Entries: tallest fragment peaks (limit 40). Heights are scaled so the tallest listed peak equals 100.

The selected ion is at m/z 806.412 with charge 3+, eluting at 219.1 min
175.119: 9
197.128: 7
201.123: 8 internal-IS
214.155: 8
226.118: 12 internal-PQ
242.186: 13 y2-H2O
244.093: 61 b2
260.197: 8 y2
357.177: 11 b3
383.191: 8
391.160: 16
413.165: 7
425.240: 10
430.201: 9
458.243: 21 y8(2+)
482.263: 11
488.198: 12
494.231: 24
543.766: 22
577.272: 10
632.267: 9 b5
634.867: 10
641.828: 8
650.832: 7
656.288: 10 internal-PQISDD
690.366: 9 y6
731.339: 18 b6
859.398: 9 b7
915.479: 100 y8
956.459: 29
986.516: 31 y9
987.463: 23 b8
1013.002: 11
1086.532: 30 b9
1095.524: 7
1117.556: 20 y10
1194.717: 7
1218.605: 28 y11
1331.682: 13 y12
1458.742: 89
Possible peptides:
1. DQIQM(+15.99)VQQVLTMAPQISDDLK [90%]
Modified residues: oxidation on M5
Chemical formula: C102H173N27O36S2
Calculated mass: 2416.1978 Da
Intensity explained: 57%
Cleavages seen: 13 of 20

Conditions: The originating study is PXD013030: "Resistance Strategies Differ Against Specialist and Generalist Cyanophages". Sample conditions: organism: Synechococcus; treatment: cyanophage infection. Proteins were proteolysed with trypsin. Acquisition details: instrument Q Exactive, fragmentation HCD.